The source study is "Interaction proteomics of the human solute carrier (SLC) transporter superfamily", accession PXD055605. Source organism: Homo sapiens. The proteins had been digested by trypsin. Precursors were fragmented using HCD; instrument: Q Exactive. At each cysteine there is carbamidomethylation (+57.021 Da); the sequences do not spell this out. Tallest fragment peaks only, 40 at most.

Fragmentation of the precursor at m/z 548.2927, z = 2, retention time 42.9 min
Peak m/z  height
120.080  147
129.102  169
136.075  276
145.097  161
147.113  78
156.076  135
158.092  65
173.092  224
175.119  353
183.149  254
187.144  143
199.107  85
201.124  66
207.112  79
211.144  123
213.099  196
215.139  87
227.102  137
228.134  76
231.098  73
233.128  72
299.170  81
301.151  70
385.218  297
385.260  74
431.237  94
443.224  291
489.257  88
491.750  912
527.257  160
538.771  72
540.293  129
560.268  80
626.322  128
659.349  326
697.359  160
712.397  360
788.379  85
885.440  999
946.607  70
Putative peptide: LPPEVEAGQR
Probability correct: 99%
Also possible: none
Chemical formula: C47H78N14O16 | Calculated mass: 1094.5720 Da | Error: -1.1 ppm | Matched intensity: 50% | Bond coverage: 6 of 9
Matched peaks: 158.092 is y1-17 | 175.119 is y1 | 183.149 is a2 | 199.107 is PE-28 internal | 211.144 is b2 | 227.102 is PE internal | 431.237 is y4 | 443.224 is y8(2+) | 491.750 is y9(2+) | 659.349 is y6 | 788.379 is y7 | 885.440 is y8